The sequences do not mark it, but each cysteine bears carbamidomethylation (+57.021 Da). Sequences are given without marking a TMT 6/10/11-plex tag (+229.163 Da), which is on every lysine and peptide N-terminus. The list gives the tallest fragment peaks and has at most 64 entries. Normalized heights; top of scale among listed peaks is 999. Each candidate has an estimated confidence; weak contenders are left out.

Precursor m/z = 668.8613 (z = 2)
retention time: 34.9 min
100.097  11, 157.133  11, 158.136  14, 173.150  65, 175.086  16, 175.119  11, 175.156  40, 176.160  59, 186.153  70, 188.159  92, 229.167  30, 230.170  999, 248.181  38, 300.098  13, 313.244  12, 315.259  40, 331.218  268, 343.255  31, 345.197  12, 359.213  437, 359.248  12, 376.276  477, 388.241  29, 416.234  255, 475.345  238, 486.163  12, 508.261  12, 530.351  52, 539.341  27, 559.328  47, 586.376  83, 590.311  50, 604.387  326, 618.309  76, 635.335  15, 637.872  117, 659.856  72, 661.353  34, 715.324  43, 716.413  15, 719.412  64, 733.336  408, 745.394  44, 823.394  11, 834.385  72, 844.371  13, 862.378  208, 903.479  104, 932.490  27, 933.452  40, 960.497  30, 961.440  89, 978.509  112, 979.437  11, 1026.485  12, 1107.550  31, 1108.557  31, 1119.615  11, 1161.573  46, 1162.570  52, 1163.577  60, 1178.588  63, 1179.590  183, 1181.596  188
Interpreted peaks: intact tag 230.170 | a1 331.218 | b1 359.213 | y1-NH3 359.248 | y1 376.276 | a2 388.241 | b2 416.234 | y2 475.345 | y3-H2O 586.376 | a3 590.311 | y3 604.387 | b3 618.309 | parent-H2O²⁺ 659.856 | b4-H2O 715.324 | y4 719.412 | b4 733.336 | a5 834.385 | b5-H2O 844.371 | b5 862.378 | y5-H2O 903.479 | a6 933.452 | y6-H2O 960.497 | b6 961.440 | y6 978.509
Proposed sequence: EGW(+15.99)DEVK
Confidence in the match: 90%
Mods: oxidation on W3 | Elemental formula: C54[13C]8H95N11[15N]2O19 | Precursor error: +0.3 ppm | Protein's organism: Mus musculus | Residues whose order the peaks leave open: none

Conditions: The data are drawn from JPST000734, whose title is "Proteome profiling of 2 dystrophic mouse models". Origin (species): Mus musculus. The sample: strain: C57BL/6 background; material: tibialis anterior muscle; health: mixed: healthy and Duchenne muscular dystrophy models; time: 16 weeks of age; multiplexed genotypes: wild type, mdx, mdx52 (3 mice each); fraction: IEF fraction 26. The peptides result from digestion with trypsin. Instrument = Q Exactive; fragmentation = HCD.